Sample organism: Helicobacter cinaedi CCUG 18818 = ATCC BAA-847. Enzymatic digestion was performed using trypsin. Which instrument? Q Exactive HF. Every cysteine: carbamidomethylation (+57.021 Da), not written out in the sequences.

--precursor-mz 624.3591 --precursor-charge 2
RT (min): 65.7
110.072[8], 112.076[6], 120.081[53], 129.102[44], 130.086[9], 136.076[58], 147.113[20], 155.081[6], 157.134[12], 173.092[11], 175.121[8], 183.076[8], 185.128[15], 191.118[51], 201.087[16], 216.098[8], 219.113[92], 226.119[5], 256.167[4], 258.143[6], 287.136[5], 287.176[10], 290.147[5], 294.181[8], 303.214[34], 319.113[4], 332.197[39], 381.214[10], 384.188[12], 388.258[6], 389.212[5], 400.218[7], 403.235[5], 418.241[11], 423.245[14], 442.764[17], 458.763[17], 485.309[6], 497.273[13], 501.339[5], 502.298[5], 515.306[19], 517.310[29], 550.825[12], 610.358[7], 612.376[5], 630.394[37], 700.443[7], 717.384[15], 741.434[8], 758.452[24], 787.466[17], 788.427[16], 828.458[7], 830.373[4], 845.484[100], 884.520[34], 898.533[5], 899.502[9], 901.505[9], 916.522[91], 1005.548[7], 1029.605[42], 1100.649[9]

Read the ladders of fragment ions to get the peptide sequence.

The precursor ion at m/z 624.3591 carries charge 2+, so its neutral mass is 1246.704 Da.

y ladder as read from the C-terminus, with water plus a proton (19.018) as the base:
y1 147.113: +128.095 = K
y2 303.214: +156.101 = R
y3 418.241: +115.027 = D
y4 517.310: +99.069 = V
y5 630.394: +113.084 = L/I
y6 758.452: +128.058 = Q
y7 845.484: +87.032 = S
y8 916.522: +71.038 = A
y9 1029.605: +113.083 = L/I
y10 1100.649: +71.044 = A
From the final y ion to the full peptide (MH+): 147.06 = F

Stepping through the b ions from the N-terminus, beginning from a proton (1.007):
b2 219.113: +218.106 = possibly A + F (order not shown)
b3 332.197: +113.084 = L/I
b4 403.235: +71.038 = A

The matched peptide reads FALASQIVDRK and has a calculated mass of 1246.703 Da. These steps cannot tell L from I.

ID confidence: 99%
Labelled peaks: 120.08 (F immonium); 129.10 (y(1)-H2O+); 130.09 (y(1)-NH3+); 147.11 (y(1)+); 157.13 (internal-AL-CO); 185.13 (internal-AL); 191.12 (a(2)+); 216.10 (internal-SQ); 219.11 (b(2)+); 256.17 (internal-ALA); 287.14 (internal-ASQ); 303.21 (y(2)+); 332.20 (b(3)+); 400.22 (internal-LASQ); 403.24 (b(4)+); 418.24 (y(3)+); 423.25 (y(7)++); 458.76 (y(8)++); 515.31 (y(9)++); 517.31 (y(4)+); 550.83 (y(10)++); 630.39 (y(5)+); 758.45 (y(6)+); 828.46 (y(7)-NH3+); 845.48 (y(7)+); 899.50 (y(8)-NH3+); 916.52 (y(8)+); 1029.61 (y(9)+); 1100.65 (y(10)+)
Another precursor seems to contribute: EAYPSAQILQK/2 at m/z 624.34, with 201.09 (b(2)+); 388.26 (y(3)+); 501.34 (y(4)+); 787.47 (y(7)+); 884.52 (y(8)+)